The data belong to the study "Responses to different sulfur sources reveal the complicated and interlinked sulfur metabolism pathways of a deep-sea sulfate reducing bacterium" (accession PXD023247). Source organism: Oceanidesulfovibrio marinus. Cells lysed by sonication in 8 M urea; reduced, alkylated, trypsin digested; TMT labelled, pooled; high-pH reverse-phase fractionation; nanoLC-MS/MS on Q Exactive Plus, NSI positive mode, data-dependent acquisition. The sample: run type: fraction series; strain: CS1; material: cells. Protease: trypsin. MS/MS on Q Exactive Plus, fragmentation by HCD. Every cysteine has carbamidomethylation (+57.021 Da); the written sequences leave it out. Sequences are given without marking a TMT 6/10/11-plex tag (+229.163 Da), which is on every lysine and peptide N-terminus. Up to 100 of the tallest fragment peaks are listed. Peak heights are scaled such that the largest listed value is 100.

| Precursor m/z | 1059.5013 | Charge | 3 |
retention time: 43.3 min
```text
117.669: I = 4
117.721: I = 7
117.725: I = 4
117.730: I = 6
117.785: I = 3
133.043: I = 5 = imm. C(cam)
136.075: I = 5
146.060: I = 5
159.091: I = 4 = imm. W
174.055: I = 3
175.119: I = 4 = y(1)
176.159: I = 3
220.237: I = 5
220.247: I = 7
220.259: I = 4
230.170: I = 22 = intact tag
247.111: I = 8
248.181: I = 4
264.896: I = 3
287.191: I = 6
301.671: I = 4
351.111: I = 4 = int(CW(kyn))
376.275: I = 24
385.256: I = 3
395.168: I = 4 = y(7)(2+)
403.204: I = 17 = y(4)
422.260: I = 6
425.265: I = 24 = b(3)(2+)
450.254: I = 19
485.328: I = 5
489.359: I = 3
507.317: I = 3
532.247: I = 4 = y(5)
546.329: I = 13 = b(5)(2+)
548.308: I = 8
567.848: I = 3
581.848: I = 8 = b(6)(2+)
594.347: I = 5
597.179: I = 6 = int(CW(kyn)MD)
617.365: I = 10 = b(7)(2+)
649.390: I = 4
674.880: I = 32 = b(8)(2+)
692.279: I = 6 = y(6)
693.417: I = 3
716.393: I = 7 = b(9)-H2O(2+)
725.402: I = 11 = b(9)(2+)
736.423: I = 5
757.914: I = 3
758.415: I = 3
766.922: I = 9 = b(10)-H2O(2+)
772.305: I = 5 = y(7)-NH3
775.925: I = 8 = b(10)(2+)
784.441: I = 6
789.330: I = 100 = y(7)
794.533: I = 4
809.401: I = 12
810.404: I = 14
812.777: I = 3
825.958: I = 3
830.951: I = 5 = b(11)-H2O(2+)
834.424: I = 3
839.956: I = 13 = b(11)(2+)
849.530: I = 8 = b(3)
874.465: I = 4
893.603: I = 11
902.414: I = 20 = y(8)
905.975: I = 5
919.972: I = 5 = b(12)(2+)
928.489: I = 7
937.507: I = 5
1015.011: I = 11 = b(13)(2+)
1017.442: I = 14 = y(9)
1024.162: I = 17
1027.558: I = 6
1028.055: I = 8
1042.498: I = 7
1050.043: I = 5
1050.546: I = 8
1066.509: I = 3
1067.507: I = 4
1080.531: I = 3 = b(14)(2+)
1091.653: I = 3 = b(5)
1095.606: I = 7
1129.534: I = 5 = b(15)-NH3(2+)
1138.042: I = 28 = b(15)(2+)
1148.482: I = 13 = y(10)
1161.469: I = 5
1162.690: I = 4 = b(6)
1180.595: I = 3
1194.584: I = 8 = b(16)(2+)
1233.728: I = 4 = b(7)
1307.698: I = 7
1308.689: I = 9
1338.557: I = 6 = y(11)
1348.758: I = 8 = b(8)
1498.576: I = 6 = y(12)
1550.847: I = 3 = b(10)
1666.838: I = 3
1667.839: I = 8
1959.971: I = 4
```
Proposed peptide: KFDIEAADTTQCW(kyn)MDIPCEGGNR (90%)
Formula: C128[13C]8H212N34[15N]2O45S3
Explained intensity: 57%
Cleavages seen: 17 of 22
Protein's organism: Oceanidesulfovibrio marinus
Residues the ladder does not order: K1-D3, I4-E5, G20-N22